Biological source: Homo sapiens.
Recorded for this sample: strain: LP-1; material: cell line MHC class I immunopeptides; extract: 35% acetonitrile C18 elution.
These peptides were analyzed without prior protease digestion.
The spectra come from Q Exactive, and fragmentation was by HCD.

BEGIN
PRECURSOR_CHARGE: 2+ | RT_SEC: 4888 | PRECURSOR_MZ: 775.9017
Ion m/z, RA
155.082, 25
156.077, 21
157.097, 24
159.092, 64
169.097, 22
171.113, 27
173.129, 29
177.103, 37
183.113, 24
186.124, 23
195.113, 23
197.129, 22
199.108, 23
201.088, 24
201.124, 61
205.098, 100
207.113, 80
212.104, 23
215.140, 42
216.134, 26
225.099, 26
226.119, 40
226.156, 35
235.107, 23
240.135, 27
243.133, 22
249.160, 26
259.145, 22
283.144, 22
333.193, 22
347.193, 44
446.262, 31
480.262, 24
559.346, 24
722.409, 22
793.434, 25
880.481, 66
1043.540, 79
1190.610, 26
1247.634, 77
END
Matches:
1. FGVGFYSAYLVAEK [secure, 99%]
Modified residues: none
Calculated mass: 1549.7817 Da
Matched intensity: 36%
Cleavages seen: 9 of 13
Peak identities: y_3+ = 347.193; y_4+ = 446.262; y_5+ = 559.346; y_6+ = 722.409; y_8+ = 880.481; y_9+ = 1043.540; y_10+ = 1190.610; y_11+ = 1247.634; b_2+ = 205.098; a_2+ = 177.103